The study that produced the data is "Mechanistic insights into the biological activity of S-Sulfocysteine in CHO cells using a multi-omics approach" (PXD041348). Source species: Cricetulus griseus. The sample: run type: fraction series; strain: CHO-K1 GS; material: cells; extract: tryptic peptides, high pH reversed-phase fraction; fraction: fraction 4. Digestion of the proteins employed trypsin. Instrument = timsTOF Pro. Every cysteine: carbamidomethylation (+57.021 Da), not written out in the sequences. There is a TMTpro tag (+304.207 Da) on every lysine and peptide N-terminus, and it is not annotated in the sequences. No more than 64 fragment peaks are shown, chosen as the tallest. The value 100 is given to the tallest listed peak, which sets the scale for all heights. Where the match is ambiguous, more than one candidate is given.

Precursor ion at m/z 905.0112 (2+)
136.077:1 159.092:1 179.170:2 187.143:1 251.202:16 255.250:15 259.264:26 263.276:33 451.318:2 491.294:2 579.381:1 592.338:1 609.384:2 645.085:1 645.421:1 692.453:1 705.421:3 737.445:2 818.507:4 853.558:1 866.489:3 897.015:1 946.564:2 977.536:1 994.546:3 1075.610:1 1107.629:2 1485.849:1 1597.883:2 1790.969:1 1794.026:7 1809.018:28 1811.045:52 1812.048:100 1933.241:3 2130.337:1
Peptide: YMQAVIQYGK - 0.60; MVGIDAAIANAFRR - 0.10; anything else - 0.30
The evidence is split between these peptides.
Precursor neutral mass: 1808.008 Da
Peak annotations, assuming the first:
451.318: y1 +K
1809.018: precursor
136.077: Y immonium